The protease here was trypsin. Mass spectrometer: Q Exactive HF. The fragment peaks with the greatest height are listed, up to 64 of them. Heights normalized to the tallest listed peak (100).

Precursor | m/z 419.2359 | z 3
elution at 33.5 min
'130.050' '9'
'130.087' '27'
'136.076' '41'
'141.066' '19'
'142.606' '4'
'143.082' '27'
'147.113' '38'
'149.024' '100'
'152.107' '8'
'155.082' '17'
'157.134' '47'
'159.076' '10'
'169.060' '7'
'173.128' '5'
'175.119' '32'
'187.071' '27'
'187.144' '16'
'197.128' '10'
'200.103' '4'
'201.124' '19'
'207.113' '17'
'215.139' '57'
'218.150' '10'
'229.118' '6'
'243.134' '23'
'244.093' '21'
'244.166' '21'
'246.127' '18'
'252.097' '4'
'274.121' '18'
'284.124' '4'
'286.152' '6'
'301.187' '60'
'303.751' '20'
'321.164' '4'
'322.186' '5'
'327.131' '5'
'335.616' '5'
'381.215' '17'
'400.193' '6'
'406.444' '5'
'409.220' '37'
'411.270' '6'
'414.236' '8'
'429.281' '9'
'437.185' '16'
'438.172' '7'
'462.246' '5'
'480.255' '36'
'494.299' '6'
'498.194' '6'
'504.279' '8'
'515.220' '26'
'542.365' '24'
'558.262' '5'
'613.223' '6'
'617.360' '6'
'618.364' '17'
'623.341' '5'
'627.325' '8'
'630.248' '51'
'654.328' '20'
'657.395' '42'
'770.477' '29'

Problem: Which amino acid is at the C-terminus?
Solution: That is lysine (K).

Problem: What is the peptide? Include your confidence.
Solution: LEGGELDLKGPK
Confidence: 0.99

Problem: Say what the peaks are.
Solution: y1 = 147.113; y2 = 244.166; y3 = 301.187; y4 = 429.281; y5 = 542.365; y6 = 657.395; y7 = 770.477; b2 = 243.134; y1-NH3 = 130.087; y4-H2O = 411.270; a2 = 215.139; int. EGG = 244.093; int. DLKG = 414.236

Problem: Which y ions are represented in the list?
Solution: y1, y2, y3, y4, y5, y6 and y7.

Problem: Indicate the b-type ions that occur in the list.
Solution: b2.

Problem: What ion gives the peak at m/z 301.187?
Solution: You are looking at y3 at m/z 301.187, which corresponds to the last 3 residues (GPK), charge 1+.

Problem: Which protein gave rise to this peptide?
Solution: AHNAK nucleoprotein (AHNAK, A0A3Q2HJF2), residues 4926 to 4937.